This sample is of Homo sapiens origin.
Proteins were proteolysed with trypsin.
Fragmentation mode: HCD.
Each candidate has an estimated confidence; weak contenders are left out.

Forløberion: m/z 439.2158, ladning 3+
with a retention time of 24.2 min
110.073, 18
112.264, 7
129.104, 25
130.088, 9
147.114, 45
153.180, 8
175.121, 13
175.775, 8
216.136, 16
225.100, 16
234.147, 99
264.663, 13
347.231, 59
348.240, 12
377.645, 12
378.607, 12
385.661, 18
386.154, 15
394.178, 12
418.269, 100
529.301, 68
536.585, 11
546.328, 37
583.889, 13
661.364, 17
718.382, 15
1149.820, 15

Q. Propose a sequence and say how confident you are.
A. TSHSQGGDQALSK 0.99

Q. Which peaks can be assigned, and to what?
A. 147.11 [y1], 234.15 [y2], 347.23 [y3], 418.27 [y4], 546.33 [y5], 661.36 [y6], 718.38 [y7], 385.66 [b8 2+], 129.10 [y1-H2O], 130.09 [y1-NH3], 216.14 [y2-H2O], 529.30 [y5-NH3], 264.66 [y5-H2O 2+], 225.10 [internal SH], 110.07 [imm(H)]

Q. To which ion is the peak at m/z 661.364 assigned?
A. That's y6 at m/z 661.364, in other words the last 6 residues (DQALSK), charge 1+.

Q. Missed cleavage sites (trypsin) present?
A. None present.